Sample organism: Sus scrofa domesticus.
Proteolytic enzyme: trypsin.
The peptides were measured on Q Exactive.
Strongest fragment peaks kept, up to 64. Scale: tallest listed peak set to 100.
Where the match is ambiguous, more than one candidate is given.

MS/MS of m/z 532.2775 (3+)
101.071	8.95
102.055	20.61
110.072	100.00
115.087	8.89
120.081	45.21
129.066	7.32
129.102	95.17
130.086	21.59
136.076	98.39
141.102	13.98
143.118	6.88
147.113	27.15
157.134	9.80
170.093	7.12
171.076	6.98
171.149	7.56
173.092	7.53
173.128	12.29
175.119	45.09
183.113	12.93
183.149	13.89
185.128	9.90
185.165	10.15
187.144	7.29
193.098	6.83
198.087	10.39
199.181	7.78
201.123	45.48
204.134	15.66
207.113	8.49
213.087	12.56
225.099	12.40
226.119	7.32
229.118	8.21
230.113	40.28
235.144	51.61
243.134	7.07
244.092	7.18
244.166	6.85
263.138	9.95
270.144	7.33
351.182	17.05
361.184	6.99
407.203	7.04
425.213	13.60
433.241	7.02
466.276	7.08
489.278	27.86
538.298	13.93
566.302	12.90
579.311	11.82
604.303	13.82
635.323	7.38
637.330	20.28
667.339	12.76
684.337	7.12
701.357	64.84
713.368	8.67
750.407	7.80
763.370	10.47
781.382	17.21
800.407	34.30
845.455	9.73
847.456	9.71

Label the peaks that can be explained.
175.119 is y1 +R, 361.184 is y3 +AD, 489.278 is y4 +K, 604.303 is y5 +D, 701.357 is y6 +P, 351.182 is y6^2, 225.099 is b2 +HS, 425.213 is b4 +TV, 538.298 is b5 +L, 667.339 is b6 +E, 781.382 is b7 +N, 684.337 is y6-NH3, 407.203 is b4-H2O, 763.370 is b7-H2O, 102.055 is Imm-E, 110.072 is Imm-H

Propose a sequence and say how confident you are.
HSTVLENLPDKADR
Assignment confidence: 0.99
Not ruled out: nothing close

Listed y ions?
y1, y3, y4, y5 and y6.